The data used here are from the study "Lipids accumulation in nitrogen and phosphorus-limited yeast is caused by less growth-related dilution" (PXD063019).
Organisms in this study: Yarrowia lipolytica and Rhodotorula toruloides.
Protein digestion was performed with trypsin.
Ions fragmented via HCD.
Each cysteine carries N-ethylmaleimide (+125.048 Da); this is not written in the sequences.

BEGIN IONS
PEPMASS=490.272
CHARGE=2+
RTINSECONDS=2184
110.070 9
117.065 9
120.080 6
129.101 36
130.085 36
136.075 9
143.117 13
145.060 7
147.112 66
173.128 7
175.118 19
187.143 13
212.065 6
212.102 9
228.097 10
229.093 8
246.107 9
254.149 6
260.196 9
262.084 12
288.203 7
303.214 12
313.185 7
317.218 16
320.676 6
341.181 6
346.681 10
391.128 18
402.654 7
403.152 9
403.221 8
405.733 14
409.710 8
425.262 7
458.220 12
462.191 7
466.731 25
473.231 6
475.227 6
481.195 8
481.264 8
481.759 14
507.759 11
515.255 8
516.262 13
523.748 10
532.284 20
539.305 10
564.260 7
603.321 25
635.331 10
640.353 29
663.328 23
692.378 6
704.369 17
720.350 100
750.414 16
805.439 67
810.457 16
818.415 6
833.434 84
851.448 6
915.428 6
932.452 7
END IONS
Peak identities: 120.080 (immonium F), 129.101 (y1-H2O), 130.085 (y1-NH3), 147.112 (y1), 260.196 (y2), 317.218 (y3), 481.264 (prec-H2O^2), 481.759 (prec-NH3^2), 532.284 (int REFV), 564.260 (b4), 635.331 (a5), 663.328 (b5), 720.350 (b6), 805.439 (a7), 833.434 (b7)
What it could be:
* MREFVGIK: good
Calculated mass: 978.5321 Da | Matched intensity: 49% | Backbone bonds with an ion: 4 of 7 | Precursor neutral mass: 978.529 Da | Order not shown by the fragments: M1-F4